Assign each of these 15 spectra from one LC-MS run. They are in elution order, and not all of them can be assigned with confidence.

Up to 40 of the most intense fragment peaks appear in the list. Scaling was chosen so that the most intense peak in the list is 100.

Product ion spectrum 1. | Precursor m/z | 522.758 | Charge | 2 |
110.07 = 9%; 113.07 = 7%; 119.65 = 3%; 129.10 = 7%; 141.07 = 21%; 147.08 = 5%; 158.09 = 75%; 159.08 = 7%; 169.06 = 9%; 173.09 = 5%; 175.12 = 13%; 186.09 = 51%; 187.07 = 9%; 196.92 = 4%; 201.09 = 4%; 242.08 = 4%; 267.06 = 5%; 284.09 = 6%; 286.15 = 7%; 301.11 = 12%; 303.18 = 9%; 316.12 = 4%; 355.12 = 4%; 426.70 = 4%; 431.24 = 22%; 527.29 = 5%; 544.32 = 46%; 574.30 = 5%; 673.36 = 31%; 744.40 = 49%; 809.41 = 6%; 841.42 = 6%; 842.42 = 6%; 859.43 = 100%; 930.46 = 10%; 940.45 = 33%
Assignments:
y1 +R	175.12
y2 +Q	303.18
y3 +Q	431.24
y4 +L	544.32
y5 +E	673.36
y6 +A	744.40
y7 +D	859.43
y8 +A	930.46
b2 +NA	186.09
b3 +D	301.11
y2-NH3	286.15
y4-NH3	527.29
y7-H2O	841.42
b2-NH3	169.06
b3-NH3	284.09
b4-NH3	355.12
a2	158.09
int(AD-CO)	159.08
int(AE-CO)	173.09
int(AD)	187.07
int(AE)	201.09
Possible peptides:
1) NADAELQQR (secure, 99%)
Molecular formula: C41H69N15O17
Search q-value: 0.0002
Stretches of unproven order: none

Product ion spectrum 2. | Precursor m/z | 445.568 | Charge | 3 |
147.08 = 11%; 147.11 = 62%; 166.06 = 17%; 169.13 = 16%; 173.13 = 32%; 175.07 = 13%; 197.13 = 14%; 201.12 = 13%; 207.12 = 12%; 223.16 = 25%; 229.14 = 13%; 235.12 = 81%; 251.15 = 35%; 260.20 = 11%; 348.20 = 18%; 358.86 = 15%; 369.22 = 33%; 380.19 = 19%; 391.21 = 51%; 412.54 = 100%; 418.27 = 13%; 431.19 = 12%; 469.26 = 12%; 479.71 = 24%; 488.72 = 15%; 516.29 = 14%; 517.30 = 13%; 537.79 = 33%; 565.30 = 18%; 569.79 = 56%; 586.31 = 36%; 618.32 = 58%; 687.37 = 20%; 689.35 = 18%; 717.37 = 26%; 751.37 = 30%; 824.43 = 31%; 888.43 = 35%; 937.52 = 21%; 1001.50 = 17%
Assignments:
y1 +K	147.11
y2 +L	260.20
y4 +AS	418.27
y5 +M[+15.9949]	565.30
y7 +GE	751.37
y8 +H	888.43
y9 +L	1001.50
y10++ +H	569.79
y10+++	380.19
y11++ +P	618.32
y11+++	412.54
b2 +VP	197.13
y4-NH3++	201.12
y7-CH4SO	687.37
y8-CH4SO	824.43
y9-CH4SO	937.52
y10-CH4SO++	537.79
y11-CH4SO++	586.31
a2	169.13
int(PHL)	348.20
Possible peptides:
1) VPHLHGEM[+15.9949]ASLK (secure, 99%)
Molecular formula: C58H95N17O17S
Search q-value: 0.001
Stretches of unproven order: G6-E7, A9-S10

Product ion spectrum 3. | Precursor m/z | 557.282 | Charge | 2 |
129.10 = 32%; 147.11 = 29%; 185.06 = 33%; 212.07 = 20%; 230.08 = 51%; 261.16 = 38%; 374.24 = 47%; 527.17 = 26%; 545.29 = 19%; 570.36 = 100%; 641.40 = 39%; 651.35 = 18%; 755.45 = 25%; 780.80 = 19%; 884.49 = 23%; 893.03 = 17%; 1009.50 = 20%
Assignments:
y1 +K	147.11
y2 +N	261.16
y3 +I	374.24
y5 +PV	570.36
y6 +A	641.40
y7 +N	755.45
y8 +E	884.49
b2 +DN	230.08
y1-H2O	129.10
b2-H2O	212.07
b5-NH3	527.17
Possible peptides:
1) DNENAPVINK (secure, 99%)
Molecular formula: C46H76N14O18
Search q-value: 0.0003
Stretches of unproven order: D1-N2, P6-V7

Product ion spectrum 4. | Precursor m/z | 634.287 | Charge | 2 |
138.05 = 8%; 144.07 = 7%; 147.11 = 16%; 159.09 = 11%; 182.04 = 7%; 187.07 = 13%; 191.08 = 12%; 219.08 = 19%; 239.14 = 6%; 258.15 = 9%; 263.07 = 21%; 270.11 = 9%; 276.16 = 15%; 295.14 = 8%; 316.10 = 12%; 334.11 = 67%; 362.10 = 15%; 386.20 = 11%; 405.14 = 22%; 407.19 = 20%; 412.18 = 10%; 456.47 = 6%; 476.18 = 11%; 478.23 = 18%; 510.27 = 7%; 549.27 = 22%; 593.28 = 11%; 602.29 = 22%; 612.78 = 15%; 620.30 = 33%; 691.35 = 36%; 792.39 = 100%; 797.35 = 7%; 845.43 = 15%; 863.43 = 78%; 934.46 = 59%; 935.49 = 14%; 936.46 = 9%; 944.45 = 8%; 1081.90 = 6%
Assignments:
y1 +K	147.11
y2 +E	276.16
y3 +M	407.19
y4 +A	478.23
y5 +A	549.27
y6 +A	620.30
y7 +A	691.35
y8 +T	792.39
y9 +A	863.43
y10 +A	934.46
b2 +AD	187.07
b3 +M[+15.9949]	334.11
b4 +A	405.14
b5 +A	476.18
y2-H2O	258.15
y9-H2O	845.43
b3-CH4SO	270.11
b3-H2O	316.10
b5-CH4SO	412.18
p-CH4SO++	602.29
int(M[+15.9949]A-CO)	191.08
int(M[+15.9949]A)	219.08
int(DM[+15.9949])	263.07
Possible peptides:
1) ADM[+15.9949]AATAAAAMEK (secure, 99%)
Molecular formula: C50H86N14O20S2
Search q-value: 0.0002
Stretches of unproven order: A1-D2

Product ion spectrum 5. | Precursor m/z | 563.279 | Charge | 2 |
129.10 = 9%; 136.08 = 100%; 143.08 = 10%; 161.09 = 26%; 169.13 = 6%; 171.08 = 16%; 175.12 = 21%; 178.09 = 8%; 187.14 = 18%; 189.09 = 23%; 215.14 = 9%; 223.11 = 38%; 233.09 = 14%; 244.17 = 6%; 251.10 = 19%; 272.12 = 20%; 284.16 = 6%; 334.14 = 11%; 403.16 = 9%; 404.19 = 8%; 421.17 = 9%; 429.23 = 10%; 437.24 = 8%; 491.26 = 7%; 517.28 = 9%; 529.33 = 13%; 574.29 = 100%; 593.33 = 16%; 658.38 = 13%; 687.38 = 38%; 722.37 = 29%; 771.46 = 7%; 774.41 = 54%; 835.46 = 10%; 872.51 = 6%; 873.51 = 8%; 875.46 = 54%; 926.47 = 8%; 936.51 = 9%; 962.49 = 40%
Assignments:
y1 +R	175.12
y3 +ND	404.19
y4 +L	517.28
y5 +G	574.29
y6 +I	687.38
y7 +S	774.41
y8 +T	875.46
y9 +S	962.49
b2 +YS	251.10
b7	722.37
y8-H2O++	429.23
b2-H2O	233.09
b3-H2O	334.14
b4-H2O	421.17
a2	223.11
int(ST-CO)	161.09
int(ST-H2O)	171.08
int(ST)	189.09
immonium Y	136.08
Possible peptides:
1) YSTSIGLNDR (secure, 99%)
Molecular formula: C47H76N14O18
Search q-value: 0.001
Stretches of unproven order: N8-D9

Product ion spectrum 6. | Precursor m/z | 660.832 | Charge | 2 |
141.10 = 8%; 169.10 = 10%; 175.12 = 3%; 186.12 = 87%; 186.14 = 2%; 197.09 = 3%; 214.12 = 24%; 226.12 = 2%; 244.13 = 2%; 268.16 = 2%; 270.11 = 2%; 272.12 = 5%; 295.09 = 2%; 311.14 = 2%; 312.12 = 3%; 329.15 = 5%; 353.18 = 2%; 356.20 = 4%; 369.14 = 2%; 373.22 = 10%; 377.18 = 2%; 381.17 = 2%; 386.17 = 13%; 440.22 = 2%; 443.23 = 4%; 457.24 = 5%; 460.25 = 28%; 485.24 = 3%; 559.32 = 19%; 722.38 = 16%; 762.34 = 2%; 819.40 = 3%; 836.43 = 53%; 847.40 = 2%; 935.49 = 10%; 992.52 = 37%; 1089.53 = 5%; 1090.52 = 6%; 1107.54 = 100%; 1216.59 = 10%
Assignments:
y1 +R	175.12
y3 +PT	373.22
y4 +S	460.25
y5 +V	559.32
y6 +Y	722.38
y7 +N	836.43
y8 +V	935.49
y9 +G	992.52
y10 +D	1107.54
b2 +NV	214.12
b3 +D	329.15
b4 +G	386.17
b5 +V	485.24
b7 +NY	762.34
y3-NH3	356.20
y4-NH3	443.23
y6-NH3++	353.18
y7-NH3	819.40
y10-H2O	1089.53
y10-NH3	1090.52
b2-NH3	197.09
b3-H2O	311.14
b3-NH3	312.12
b4-NH3	369.14
a2	186.12
a5	457.24
int(VDG)	272.12
int(VNY)	377.18
Possible peptides:
1) NVDGVNYVSPTR (secure, 99%)
Molecular formula: C56H89N17O20
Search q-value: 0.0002
Stretches of unproven order: N1-V2, P10-T11

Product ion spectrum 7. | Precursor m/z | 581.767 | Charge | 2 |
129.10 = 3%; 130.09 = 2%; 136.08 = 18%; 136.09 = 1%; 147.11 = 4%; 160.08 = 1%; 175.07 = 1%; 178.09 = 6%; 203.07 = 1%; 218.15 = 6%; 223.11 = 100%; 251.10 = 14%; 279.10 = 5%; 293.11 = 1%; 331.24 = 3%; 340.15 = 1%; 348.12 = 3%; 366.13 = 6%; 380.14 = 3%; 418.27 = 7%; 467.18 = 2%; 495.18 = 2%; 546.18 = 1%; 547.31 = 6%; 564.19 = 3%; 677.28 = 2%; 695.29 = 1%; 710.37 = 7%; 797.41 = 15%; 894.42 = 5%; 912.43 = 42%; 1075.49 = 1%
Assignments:
y1 +K	147.11
y2 +A	218.15
y3 +L	331.24
y4 +S	418.27
y5 +E	547.31
y6 +Y	710.37
y7 +S	797.41
y8 +D	912.43
y9 +Y	1075.49
b2 +SY	251.10
b3 +D	366.13
y1-H2O	129.10
y1-NH3	130.09
y8-H2O	894.42
b3-H2O	348.12
a2	223.11
int(DS-CO)	175.07
int(DS)	203.07
int(YD)	279.10
int(YE)	293.11
int(SYE)	380.14
int(SYES)	467.18
int(DSYE)	495.18
immonium Y	136.08
Possible peptides:
1) SYDSYESLAK (secure, 99%)
Molecular formula: C51H75N11O20
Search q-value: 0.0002
Stretches of unproven order: none

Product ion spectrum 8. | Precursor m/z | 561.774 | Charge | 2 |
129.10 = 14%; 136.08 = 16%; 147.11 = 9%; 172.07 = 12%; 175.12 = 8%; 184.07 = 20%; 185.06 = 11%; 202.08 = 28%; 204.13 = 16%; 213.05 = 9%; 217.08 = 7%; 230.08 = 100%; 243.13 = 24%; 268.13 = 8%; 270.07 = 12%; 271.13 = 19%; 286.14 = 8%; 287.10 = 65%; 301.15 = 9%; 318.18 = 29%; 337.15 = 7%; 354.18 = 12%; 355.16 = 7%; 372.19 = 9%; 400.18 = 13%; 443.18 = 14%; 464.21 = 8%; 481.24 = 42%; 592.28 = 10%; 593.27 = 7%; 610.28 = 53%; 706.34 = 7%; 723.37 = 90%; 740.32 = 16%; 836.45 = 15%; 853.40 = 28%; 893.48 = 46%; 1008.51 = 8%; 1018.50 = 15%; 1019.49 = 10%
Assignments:
y1 +K	147.11
y2 +G	204.13
y3 +N	318.18
y4 +Y	481.24
y5 +E	610.28
y6 +L	723.37
y7 +L	836.45
y8 +G	893.48
y9 +D	1008.51
b2 +ND	230.08
b3 +G	287.10
b4 +L	400.18
y1-H2O	129.10
y3-NH3	301.15
y4-NH3	464.21
y5-H2O	592.28
y6-NH3	706.34
b2-NH3	213.05
b3-NH3	270.07
a2	202.08
a4	372.19
int(NG)	172.07
int(LE)	243.13
int(DGL)	286.14
immonium Y	136.08
Possible peptides:
1) NDGLLEYNGK (secure, 99%)
Molecular formula: C48H75N13O18
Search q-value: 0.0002
Stretches of unproven order: none

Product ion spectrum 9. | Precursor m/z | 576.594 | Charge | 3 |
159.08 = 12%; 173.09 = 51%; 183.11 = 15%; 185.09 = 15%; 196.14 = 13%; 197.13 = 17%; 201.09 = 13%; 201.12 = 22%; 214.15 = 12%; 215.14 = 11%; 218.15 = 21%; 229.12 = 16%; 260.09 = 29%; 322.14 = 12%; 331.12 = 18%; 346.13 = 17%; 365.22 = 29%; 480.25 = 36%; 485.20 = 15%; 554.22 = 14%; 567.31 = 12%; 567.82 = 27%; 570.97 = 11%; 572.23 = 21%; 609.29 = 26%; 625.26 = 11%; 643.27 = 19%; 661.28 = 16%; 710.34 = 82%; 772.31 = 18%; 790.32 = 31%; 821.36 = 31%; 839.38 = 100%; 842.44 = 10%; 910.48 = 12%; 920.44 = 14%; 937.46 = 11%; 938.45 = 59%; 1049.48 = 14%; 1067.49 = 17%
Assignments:
y2 +AK	218.15
y3 +F	365.22
y3++	183.11
y4 +D	480.25
y5 +E	609.29
y6 +T	710.34
y7 +E	839.38
y8 +V	938.45
y9 +E	1067.49
b2 +TA	173.09
b8	661.28
b9 +E	790.32
y2-NH3	201.12
y8-H2O	920.44
y9-H2O	1049.48
b6-H2O	485.20
b7-H2O	572.23
b8-H2O	643.27
b9-H2O	772.31
int(AS)	159.08
int(AE)	201.09
int(EV)	229.12
int(SGD)	260.09
int(ASGD)	331.12
int(TED)	346.13
Possible peptides:
1) TASGDASAEVETEDFAK (secure, 99%)
Molecular formula: C71H110N18O32
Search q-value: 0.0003
Stretches of unproven order: T1-A2, S3-A8, A16-K17

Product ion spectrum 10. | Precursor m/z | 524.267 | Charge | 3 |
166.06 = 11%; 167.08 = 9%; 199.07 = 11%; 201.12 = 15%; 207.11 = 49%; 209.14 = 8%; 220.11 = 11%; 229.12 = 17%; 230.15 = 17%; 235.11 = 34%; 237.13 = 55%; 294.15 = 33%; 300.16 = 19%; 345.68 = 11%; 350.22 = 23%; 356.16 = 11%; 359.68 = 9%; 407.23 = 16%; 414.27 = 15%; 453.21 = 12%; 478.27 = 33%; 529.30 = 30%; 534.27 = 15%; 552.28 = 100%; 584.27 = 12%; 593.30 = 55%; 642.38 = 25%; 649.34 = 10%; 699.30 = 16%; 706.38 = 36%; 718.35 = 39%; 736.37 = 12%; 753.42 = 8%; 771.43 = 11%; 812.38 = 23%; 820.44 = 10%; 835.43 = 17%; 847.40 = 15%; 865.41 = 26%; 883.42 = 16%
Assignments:
y2 +M[+15.9949]K	294.15
y3 +L	407.23
y4 +A	478.27
y5 +D	593.30
y6 +L	706.38
y7 +E	835.43
b2 +VH	237.13
b3 +L	350.22
b5 +SD	552.28
b6 +P	649.34
b7 +S	736.37
b8 +E	865.41
y2-CH4SO	230.15
y4-CH4SO	414.27
y5-CH4SO	529.30
y6-CH4SO	642.38
y7-CH4SO	771.43
b5-H2O	534.27
b7-H2O	718.35
b7-H2O++	359.68
b8-H2O	847.40
a2	209.14
int(LS)	201.12
int(LD)	229.12
int(LDA)	300.16
int(HLSD)	453.21
Possible peptides:
1) VHLSDPSELDALM[+15.9949]K (secure, 99%)
Molecular formula: C67H111N17O24S
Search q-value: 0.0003
Stretches of unproven order: V1-H2, S4-D5, M13-K14

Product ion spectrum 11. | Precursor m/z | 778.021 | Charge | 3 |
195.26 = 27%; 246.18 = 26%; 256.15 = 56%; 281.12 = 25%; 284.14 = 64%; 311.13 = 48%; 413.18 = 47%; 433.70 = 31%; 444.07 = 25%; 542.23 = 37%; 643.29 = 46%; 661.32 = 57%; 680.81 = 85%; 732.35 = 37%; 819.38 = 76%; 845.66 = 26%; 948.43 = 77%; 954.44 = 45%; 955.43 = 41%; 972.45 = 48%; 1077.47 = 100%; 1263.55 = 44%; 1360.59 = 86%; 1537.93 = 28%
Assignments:
y2 +VK	246.18
y6	661.32
y7 +A	732.35
y8 +S	819.38
y9 +E	948.43
y10 +E	1077.47
y11 +W	1263.55
y12 +P	1360.59
y12++	680.81
b10	972.45
b3-NH3	311.13
b6-NH3	643.29
b10-H2O	954.44
b10-NH3	955.43
int(PW-CO)	256.15
int(PW)	284.14
int(PWE)	413.18
Possible peptides:
1) QAQFQGPGSAPWEESANGDEVK (probable, 90%)
Molecular formula: C100H146N28O37
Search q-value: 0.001
Stretches of unproven order: Q1-A10, N17-E20, V21-K22

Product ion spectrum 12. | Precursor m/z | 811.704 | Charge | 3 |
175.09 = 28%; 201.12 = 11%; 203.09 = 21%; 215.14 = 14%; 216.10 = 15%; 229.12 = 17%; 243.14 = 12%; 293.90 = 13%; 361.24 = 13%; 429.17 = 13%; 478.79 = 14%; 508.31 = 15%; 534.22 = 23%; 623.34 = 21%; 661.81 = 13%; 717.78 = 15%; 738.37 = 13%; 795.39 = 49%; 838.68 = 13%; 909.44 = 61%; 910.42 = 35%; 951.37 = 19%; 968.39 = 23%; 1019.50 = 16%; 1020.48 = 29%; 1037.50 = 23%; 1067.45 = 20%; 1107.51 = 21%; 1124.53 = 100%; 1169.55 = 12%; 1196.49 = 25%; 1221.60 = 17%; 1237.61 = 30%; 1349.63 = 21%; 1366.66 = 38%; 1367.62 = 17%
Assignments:
y3 +TIK	361.24
y4 +F	508.31
y5 +D	623.34
y6 +D	738.37
y7 +G	795.39
y8 +N	909.44
y9 +Q	1037.50
y10 +S	1124.53
y11 +I	1237.61
y12 +E	1366.66
b2 +MA	203.09
b9	968.39
b10 +V	1067.45
b11 +E	1196.49
y10-NH3	1107.51
y12-NH3	1349.63
b9-NH3	951.37
a2	175.09
int(IS)	201.12
int(TI)	215.14
int(SQ)	216.10
int(VE)	229.12
int(EI)	243.14
Possible peptides:
1) MANSTTSM[+15.9949]QVEISQNGDDFTIK (favoured, 80%)
2) M[+15.9949]ANSTTSMQVEISQNGDDFTIK (outside chance, 15%)
Positional isomers that this scan does not fully resolve.

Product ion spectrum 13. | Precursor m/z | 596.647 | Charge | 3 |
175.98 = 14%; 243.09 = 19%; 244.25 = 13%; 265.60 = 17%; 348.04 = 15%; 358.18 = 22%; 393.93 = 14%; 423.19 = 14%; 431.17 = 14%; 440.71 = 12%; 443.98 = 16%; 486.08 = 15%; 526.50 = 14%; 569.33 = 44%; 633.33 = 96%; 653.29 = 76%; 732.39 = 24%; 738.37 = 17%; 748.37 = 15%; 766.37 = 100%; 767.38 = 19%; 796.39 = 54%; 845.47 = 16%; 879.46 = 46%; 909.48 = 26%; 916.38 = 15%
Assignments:
y3 +M[+15.9949]EK	423.19
y5 +PL	633.33
y6 +Y	796.39
y7 +L	909.48
b6	653.29
b7 +L	766.37
b8 +I	879.46
y6-CH4SO	732.39
b7-H2O	748.37
Possible peptides:
1) HSVAEELILYPLM[+15.9949]EK (probable, 90%)
Molecular formula: C81H130N18O25S
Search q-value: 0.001
Stretches of unproven order: H1-E6, P11-L12, M13-K15

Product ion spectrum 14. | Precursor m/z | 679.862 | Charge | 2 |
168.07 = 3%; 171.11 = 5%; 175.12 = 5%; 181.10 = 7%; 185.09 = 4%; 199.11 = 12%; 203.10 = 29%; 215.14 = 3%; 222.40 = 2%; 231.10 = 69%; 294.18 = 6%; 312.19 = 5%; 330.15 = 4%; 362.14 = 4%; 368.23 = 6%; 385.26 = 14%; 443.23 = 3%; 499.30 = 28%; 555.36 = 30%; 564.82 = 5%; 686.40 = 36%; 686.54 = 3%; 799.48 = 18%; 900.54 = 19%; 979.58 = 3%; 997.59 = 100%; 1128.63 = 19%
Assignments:
y1 +R	175.12
y3 +PI	385.26
y5 +GI	555.36
y6 +M	686.40
y7 +I	799.48
y8 +T	900.54
y9 +P	997.59
y9++	499.30
y10 +M	1128.63
y10++	564.82
b2 +TE	231.10
b3 +M	362.14
y3-NH3	368.23
y9-H2O	979.58
a2	203.10
int(GI)	171.11
int(PT-H2O)	181.10
int(PT)	199.11
int(TI)	215.14
int(PTI-H2O)	294.18
int(PTI)	312.19
int(MPT)	330.15
int(MPTI)	443.23
Possible peptides:
1) TEMPTIMGIPIR (secure, 99%)
Molecular formula: C59H103N15O17S2
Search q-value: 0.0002
Stretches of unproven order: T1-E2, G8-I9, P10-I11

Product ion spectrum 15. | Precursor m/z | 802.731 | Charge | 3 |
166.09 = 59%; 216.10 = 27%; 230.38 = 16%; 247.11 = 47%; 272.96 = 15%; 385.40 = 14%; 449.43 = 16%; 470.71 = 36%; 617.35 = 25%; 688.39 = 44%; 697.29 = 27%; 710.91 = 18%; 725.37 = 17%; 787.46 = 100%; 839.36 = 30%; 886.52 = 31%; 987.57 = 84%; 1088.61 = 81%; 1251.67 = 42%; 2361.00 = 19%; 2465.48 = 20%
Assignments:
y5	617.35
y6 +A	688.39
y7 +V	787.46
y8 +V	886.52
y9 +T	987.57
y10 +T	1088.61
y11 +Y	1251.67
b2 +VM[+15.9949]	247.11
b6	697.29
b8 +AA	839.36
y13-NH3++	725.37
int(SQ)	216.10
Possible peptides:
1) VM[+15.9949]STFDAATSQYTTVVADLELK (probable, 90%)
Molecular formula: C105H168N24O38S
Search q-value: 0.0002
Stretches of unproven order: V1-M2, S3-D6, T9-Q11, D18-K22

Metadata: The study covers Ramazzottius varieornatus and Hypsibius exemplaris. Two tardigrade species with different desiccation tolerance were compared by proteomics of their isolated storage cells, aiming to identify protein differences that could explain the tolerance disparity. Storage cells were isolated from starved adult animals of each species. Recorded for this sample: material: storage cells; treatment: starved 48 h. enzyme=trypsin. These are HCD spectra acquired on Orbitrap Exploris 480.